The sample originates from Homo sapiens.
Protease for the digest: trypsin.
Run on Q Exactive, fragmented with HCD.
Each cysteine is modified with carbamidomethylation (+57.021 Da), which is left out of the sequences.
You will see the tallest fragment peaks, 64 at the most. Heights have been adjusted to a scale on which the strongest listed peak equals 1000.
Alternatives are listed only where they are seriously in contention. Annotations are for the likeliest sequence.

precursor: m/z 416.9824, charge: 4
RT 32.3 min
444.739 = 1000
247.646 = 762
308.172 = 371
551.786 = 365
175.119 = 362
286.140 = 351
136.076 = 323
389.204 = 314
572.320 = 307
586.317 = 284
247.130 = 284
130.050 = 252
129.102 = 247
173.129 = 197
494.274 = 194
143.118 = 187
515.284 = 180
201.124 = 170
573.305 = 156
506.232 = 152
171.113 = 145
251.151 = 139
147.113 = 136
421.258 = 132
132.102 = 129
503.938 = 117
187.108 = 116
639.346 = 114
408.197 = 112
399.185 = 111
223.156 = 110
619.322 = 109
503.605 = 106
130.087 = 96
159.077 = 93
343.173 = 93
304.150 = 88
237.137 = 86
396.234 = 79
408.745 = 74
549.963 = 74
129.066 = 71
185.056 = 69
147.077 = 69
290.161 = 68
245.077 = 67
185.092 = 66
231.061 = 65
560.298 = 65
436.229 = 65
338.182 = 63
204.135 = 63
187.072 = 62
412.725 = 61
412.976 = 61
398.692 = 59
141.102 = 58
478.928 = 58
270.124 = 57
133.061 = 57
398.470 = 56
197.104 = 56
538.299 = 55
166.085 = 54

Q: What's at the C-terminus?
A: R, arginine.

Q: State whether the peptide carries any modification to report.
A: Yes. Modification list: deamidation on Q3.

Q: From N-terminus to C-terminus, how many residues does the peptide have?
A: Its length is 13 residues.

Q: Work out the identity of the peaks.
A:
136.076,Y immonium
175.119,y(1)
197.104,b(2)-NH3
247.646,y(3)++
343.173,b(3)
389.204,y(6)++
412.725,parent-NH3++++
412.976,parent-NH3++++ M+1
506.232,b(4)
515.284,y(8)-NH3++
586.317,b(10)++
619.322,b(5)

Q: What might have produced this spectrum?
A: GRQ[+0.9840]YLLRPGEYRR (0.98)

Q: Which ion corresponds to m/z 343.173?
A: m/z: 343.173 | Ion: b(3) | Description: the first 3 residues (GRQ), charge 1+